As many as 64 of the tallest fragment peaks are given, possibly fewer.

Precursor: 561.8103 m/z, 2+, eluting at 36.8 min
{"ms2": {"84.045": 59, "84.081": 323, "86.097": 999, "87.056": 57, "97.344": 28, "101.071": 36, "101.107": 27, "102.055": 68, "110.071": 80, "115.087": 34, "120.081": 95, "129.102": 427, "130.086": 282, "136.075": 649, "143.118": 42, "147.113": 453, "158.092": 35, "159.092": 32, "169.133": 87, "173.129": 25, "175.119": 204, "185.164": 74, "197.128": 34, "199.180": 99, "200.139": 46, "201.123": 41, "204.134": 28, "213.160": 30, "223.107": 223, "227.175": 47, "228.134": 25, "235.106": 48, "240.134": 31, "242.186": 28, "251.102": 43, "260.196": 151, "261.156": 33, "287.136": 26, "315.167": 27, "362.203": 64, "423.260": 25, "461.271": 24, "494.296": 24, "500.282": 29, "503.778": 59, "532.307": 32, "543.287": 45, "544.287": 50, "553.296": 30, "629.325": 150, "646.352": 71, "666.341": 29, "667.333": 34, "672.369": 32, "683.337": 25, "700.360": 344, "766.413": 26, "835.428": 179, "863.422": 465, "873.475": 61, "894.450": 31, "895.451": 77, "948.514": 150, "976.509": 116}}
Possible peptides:
* RETLEAYIK [very strong]
Mods: none
Molecular formula: C50H83N13O16
Mass error: -1.8 ppm
Explained intensity: 71%
Backbone bonds with an ion: 5 of 8
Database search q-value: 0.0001
Precursor neutral mass: 1121.606 Da
Residues whose order the peaks leave open: R1-L4
Peak identities:
Imm-E-H2O: 84.045
Imm-K-NH3: 84.081
Imm-L/I: 86.097
Imm-K: 101.107
Imm-E: 102.055
y1-H2O: 129.102
y1-NH3: 130.086
Imm-Y: 136.075
y1: 147.113
internal-AY: 235.106
y2-H2O: 242.186
y2: 260.196
b5²⁺: 315.167
y3: 423.260
y4: 494.296
b4: 500.282
precursor-NH3²⁺: 553.296
b5: 629.325
a6: 672.369
b6-NH3: 683.337
b6: 700.360
a7: 835.428
b7: 863.422
a8: 948.514
b8: 976.509

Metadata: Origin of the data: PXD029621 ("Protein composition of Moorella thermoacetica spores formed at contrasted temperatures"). The sample is from Moorella thermoacetica ATCC 39073. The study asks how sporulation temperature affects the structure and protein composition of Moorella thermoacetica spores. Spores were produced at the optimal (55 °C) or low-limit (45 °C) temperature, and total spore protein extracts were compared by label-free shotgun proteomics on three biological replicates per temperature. Sample conditions: strain: ATCC 39073; material: spores; treatment: sporulation at 55 °C; medium: meat liver agar; extract: total spore protein extract. Cleaved with trypsin. MS2 spectra: HCD, acquired on Exactive Plus.